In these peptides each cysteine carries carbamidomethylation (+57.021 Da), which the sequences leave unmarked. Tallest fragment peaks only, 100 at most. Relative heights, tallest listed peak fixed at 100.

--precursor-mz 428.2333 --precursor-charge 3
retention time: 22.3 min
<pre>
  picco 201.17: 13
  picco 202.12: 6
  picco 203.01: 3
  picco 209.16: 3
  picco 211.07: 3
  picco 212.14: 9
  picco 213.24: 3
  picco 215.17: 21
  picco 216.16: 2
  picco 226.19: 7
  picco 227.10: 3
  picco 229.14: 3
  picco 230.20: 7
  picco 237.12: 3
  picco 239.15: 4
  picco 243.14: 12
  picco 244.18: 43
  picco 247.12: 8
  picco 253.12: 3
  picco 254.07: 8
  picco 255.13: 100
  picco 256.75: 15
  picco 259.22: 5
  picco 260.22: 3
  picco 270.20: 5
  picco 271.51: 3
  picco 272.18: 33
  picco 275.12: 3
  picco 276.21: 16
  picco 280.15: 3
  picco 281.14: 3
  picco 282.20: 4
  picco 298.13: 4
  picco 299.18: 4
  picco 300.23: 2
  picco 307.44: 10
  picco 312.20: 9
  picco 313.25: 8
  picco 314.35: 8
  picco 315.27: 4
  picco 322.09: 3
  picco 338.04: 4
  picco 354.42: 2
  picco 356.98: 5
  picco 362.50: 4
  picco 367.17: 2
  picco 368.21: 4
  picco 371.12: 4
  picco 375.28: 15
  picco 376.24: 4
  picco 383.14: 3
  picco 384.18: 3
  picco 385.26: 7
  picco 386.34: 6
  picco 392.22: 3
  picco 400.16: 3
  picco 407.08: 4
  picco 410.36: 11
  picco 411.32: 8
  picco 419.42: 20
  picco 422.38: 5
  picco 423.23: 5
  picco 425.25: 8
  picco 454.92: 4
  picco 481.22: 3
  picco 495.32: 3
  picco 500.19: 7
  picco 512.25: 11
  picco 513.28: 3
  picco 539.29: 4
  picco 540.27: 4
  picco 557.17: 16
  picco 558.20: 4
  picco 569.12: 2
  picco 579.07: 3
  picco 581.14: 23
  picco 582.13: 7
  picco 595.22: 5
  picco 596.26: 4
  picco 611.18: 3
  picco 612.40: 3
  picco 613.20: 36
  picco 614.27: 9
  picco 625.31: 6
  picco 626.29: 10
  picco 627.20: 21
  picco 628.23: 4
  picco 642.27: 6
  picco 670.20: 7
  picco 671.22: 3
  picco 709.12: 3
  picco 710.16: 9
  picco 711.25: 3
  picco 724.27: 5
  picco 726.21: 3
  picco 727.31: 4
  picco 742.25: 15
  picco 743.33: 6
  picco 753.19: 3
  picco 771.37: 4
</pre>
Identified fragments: y2 +TR (276.21), y3 +V (375.28), y4 +H (512.25), y4 2+ (256.75), y5 +T (613.20), y5 2+ (307.44), y6 3+ +I (243.14), b3 +RLD (385.26), b4 +D (500.19), b5 +G (557.17), b7 +IT (771.37), y3 isotope (376.24), y4 isotope (513.28), b5 isotope (558.20), y5 isotope (614.27)
Top hit: RLDDGITHVTR
Confidence in the match: near certain, 99%
Alternatives: none in contention
Modified residues: none | Theoretical neutral mass: 1281.6789 Da | Precursor mass error: -0.7 ppm | Bond coverage: 7 of 10 | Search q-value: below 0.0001 | Taxon: Bacillus subtilis | Neutral mass: 1281.678 Da

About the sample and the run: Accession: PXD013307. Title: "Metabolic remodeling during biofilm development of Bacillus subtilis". Derived from Bacillus subtilis subsp. subtilis NCIB 3610 = ATCC 6051 = DSM 10. Recorded for this sample: strain: NCIB 3610; material: pellicle biofilm cells; time: 32 h. Digestion protease: trypsin. Fragmentation by HCD. Fragment tolerance: 0.5 m/z.